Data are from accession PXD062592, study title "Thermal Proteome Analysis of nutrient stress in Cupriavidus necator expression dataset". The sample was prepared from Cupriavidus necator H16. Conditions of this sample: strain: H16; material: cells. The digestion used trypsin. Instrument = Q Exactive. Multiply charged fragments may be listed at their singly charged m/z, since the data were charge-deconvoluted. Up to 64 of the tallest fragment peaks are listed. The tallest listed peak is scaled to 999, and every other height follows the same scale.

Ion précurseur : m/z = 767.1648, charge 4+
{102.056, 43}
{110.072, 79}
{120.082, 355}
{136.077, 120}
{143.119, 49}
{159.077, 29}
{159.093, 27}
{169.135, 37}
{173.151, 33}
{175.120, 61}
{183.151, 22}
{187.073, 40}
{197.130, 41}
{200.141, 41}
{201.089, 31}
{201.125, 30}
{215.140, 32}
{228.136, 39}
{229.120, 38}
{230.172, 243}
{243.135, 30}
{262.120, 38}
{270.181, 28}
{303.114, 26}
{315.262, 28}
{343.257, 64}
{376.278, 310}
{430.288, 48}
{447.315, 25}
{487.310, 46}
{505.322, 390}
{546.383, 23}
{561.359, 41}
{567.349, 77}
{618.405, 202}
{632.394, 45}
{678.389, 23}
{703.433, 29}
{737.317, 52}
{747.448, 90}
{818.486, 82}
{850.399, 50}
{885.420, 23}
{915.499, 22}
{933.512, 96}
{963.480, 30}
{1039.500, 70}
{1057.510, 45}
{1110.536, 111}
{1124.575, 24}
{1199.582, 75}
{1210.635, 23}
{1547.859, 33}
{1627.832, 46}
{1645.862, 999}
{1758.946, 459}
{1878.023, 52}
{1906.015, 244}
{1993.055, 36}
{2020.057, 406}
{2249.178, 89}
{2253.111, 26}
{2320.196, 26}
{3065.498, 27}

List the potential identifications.
* (tmt)-LSHYTGERPIFDLFNIDAEIEK(tmt), probability 99%

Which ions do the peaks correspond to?
376.278  y1
505.322  y2
618.405  y3
747.448  y4
818.486  y5
933.512  y6
343.257  b1
430.288  b2
567.349  b3
1645.862  b12
1758.946  b13
1906.015  b14
2020.057  b15
487.310  y2-H2O
915.499  y6-H2O
315.262  a1
1878.023  a14
159.077  int(TG)
187.073  int(GE)
200.141  int(NI-CO)
201.089  int(AE)
201.125  int(DL-CO)
215.140  int(EI-CO)
228.136  int(NI)
229.120  int(DL)
243.135  int(EI)
262.120  int(FN)
102.056  immonium E
110.072  immonium H
120.082  immonium F
136.077  immonium Y
230.172  tag ion

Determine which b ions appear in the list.
b1, b2, b3, b12, b13, b14 and b15.

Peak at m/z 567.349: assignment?
What appears at m/z 567.349 is b3, namely the first 3 residues (LSH), charge 1+.

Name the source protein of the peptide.
Ribonuclease G (cafA1, Q0KD66), residues 256 to 277.

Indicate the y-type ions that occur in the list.
y1, y2, y3, y4, y5 and y6.